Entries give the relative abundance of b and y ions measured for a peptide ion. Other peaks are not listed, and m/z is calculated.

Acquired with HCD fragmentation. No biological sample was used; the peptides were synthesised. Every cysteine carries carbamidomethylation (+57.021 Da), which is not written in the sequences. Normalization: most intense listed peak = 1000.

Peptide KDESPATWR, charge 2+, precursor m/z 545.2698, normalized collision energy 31
(175.119, 559) <y1>
(244.129, 243) <b2>
(315.672, 59) <y5++>
(359.188, 45) <y6++>
(361.198, 48) <y2>
(365.174, 14) <b7++>
(373.172, 111) <b3>
(423.709, 5) <y7++>
(460.204, 109) <b4>
(462.246, 20) <y3>
(533.283, 37) <y4>
(557.257, 7) <b5>
(628.294, 18) <b6>
(630.336, 613) <y5>
(717.368, 364) <y6>
(729.341, 36) <b7>
(846.410, 575) <y7>
(915.421, 1) <b8>
(961.437, 1000) <y8>

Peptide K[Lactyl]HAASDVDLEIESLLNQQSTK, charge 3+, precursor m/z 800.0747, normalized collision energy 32
(147.113, 686) <y1>
(248.160, 265) <y2>
(296.158, 31) <y5++>
(335.193, 316) <y3>
(338.182, 235) <b2>
(353.180, 54) <y6++>
(409.219, 249) <b3>
(409.722, 8) <y7++>
(448.709, 315) <b8++>
(463.251, 164) <y4>
(480.257, 293) <b4>
(505.251, 260) <b9++>
(567.289, 172) <b5>
(569.772, 420) <b10++>
(591.310, 135) <y5>
(626.314, 288) <b11++>
(682.315, 160) <b6>
(695.365, 51) <y12++>
(705.353, 783) <y6>
(781.384, 398) <b7>
(818.437, 1000) <y7>
(896.411, 971) <b8>
(931.521, 145) <y8>
(1009.495, 458) <b9>
(1018.553, 687) <y9>
(1126.556, 13) <b20++>
(1138.537, 904) <b10>
(1147.595, 268) <y10>
(1260.679, 250) <y11>

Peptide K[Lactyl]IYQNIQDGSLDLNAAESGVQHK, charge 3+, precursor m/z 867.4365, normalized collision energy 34
(147.113, 166) <y1>
(284.172, 458) <y2>
(314.207, 957) <b2>
(412.230, 158) <y3>
(416.732, 74) <b6++>
(428.220, 80) <y8++>
(463.738, 132) <y9++>
(477.271, 284) <b3>
(511.299, 68) <y4>
(520.760, 55) <y10++>
(568.320, 345) <y5>
(605.329, 198) <b4>
(634.815, 56) <y12++>
(655.352, 827) <y6>
(719.372, 557) <b5>
(763.384, 63) <y15++>
(784.395, 688) <y7>
(820.897, 59) <y16++>
(832.456, 506) <b6>
(855.432, 1000) <y8>
(873.439, 74) <b15++>
(884.927, 101) <y17++>
(926.469, 847) <y9>
(960.515, 112) <b7>
(998.490, 89) <y19++>
(1040.512, 925) <y10>
(1062.519, 288) <y20++>
(1075.542, 104) <b8>
(1153.596, 496) <y11>
(1219.595, 65) <b10>
(1268.623, 545) <y12>
(1381.707, 252) <y13>
(1447.706, 213) <b12>
(1468.739, 80) <y14>
(1525.760, 320) <y15>
(1640.787, 224) <y16>
(1768.846, 73) <y17>

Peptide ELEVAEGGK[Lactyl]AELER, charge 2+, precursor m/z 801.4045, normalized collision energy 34
(175.119, 236) <y1>
(243.134, 296) <b2>
(304.162, 62) <y2>
(372.177, 333) <b3>
(417.246, 152) <y3>
(546.288, 75) <y4>
(617.325, 191) <y5>
(728.346, 25) <b7>
(817.441, 65) <y6>
(874.463, 190) <y7>
(931.484, 778) <y8>
(1060.527, 580) <y9>
(1131.564, 1000) <y10>
(1230.632, 313) <y11>
(1359.675, 122) <y12>

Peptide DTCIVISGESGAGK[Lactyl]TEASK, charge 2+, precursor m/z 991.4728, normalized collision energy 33
(147.113, 510) <y1>
(217.082, 378) <b2>
(234.145, 627) <y2>
(535.272, 855) <y5>
(792.410, 644) <y7>
(1007.500, 682) <y10>
(1193.564, 710) <y12>
(1280.596, 901) <y13>
(1393.681, 1000) <y14>

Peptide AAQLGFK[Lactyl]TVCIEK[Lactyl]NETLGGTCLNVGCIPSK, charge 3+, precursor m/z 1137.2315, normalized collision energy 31
(147.113, 164) <y1>
(234.145, 156) <y2>
(271.140, 206) <b3>
(331.198, 1000) <y3>
(384.224, 102) <b4>
(444.282, 39) <y4>
(588.314, 178) <b6>
(788.430, 80) <b7>
(889.478, 126) <b8>
(988.546, 16) <b9>
(1248.608, 125) <y11>
(1403.691, 51) <b25++>
(1576.782, 30) <y15>
(1704.863, 58) <b14>

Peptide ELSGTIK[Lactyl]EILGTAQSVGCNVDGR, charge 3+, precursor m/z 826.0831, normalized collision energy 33
(175.119, 708) <y1>
(232.140, 1000) <y2>
(243.134, 339) <b2>
(330.166, 194) <b3>
(347.167, 289) <y3>
(560.279, 262) <y5>
(601.319, 124) <b6>
(777.331, 334) <y7>
(801.435, 152) <b7>
(930.478, 243) <b8>
(958.985, 243) <b18++>
(1043.562, 209) <b9>

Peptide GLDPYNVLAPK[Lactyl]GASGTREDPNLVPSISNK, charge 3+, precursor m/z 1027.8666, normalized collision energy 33
(147.113, 185) <y1>
(171.113, 139) <b2>
(261.156, 93) <y2>
(286.140, 42) <b3>
(348.188, 148) <y3>
(383.193, 54) <b4>
(461.272, 59) <y4>
(548.304, 37) <y5>
(645.357, 1000) <y6>
(660.299, 36) <b6>
(684.862, 27) <b13++>
(744.425, 68) <y7>
(759.367, 189) <b7>
(872.451, 177) <b8>
(943.488, 281) <b9>
(1068.605, 186) <y10>
(1070.056, 404) <y20++>
(1105.574, 159) <y21++>
(1162.116, 126) <y22++>
(1211.651, 68) <y23++>
(1268.672, 39) <y24++>
(1312.674, 33) <y12>
(1367.706, 42) <b26++>
(1468.775, 65) <y13>

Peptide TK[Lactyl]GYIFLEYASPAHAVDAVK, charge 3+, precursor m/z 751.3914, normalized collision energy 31
(147.113, 729) <y1>
(180.100, 79) <b3++>
(246.181, 203) <y2>
(302.171, 1000) <b2>
(317.218, 317) <y3>
(318.174, 11) <b5++>
(359.193, 872) <b3>
(370.208, 75) <y7++>
(405.727, 140) <y8++>
(432.245, 178) <y4>
(454.253, 481) <y9++>
(497.769, 266) <y10++>
(512.771, 76) <b8++>
(522.256, 395) <b4>
(531.314, 73) <y5>
(533.288, 21) <y11++>
(602.351, 173) <y6>
(614.820, 62) <y12++>
(629.821, 25) <b10++>
(635.340, 147) <b5>
(673.337, 12) <b11++>
(679.341, 190) <y13++>
(735.883, 131) <y14++>
(739.410, 280) <y7>
(782.408, 130) <b6>
(809.417, 321) <y15++>
(810.447, 246) <y8>
(861.430, 7) <b15++>
(865.959, 102) <y16++>
(895.492, 218) <b7>
(907.500, 849) <y9>
(976.002, 196) <y18++>
(994.532, 722) <y10>
(1024.535, 284) <b8>
(1065.569, 543) <y11>
(1187.598, 11) <b9>
(1228.632, 423) <y12>
(1357.675, 228) <y13>
(1470.759, 97) <y14>
(1617.827, 5) <y15>
(1650.816, 18) <b14>

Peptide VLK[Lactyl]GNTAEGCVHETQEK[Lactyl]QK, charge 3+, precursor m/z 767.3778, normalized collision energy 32
(147.113, 226) <y1>
(213.160, 836) <b2>
(275.171, 385) <y2>
(413.276, 771) <b3>
(470.297, 42) <b4>
(475.287, 460) <y3>
(550.273, 196) <y8++>
(604.330, 102) <y4>
(833.436, 307) <y6>
(944.429, 760) <y16++>
(962.479, 670) <y7>
(1099.538, 547) <y8>
(1102.520, 1000) <b10>
(1198.606, 80) <y9>

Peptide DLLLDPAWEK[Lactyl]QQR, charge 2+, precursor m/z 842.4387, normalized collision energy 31
(175.119, 167) <y1>
(229.118, 853) <b2>
(303.178, 53) <y2>
(342.202, 656) <b3>
(431.236, 78) <y3>
(455.286, 49) <b4>
(473.741, 24) <y6++>
(509.259, 10) <y7++>
(557.786, 220) <y8++>
(570.313, 28) <b5>
(615.299, 41) <y9++>
(631.352, 87) <y4>
(728.383, 6) <y11++>
(738.403, 26) <b7>
(760.395, 166) <y5>
(924.483, 5) <b8>
(946.474, 181) <y6>
(1017.511, 68) <y7>
(1114.564, 1000) <y8>
(1229.591, 229) <y9>
(1253.641, 3) <b10>
(1342.675, 112) <y10>
(1455.759, 21) <y11>

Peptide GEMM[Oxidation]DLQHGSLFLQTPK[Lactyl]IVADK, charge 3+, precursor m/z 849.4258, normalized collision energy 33
(147.113, 394) <y1>
(187.071, 151) <b2>
(262.140, 135) <y2>
(318.112, 57) <b3>
(333.177, 240) <y3>
(421.753, 336) <y7++>
(432.245, 383) <y4>
(472.277, 64) <y8++>
(545.329, 255) <y5>
(681.794, 42) <b12++>
(745.445, 111) <y6>
(842.498, 1000) <y7>
(943.546, 609) <y8>
(958.376, 70) <b8>
(1015.397, 65) <b9>
(1071.604, 302) <y9>
(1102.429, 165) <b10>
(1184.688, 153) <y10>
(1215.513, 253) <b11>
(1331.757, 94) <y11>
(1362.582, 228) <b12>
(1475.666, 101) <b13>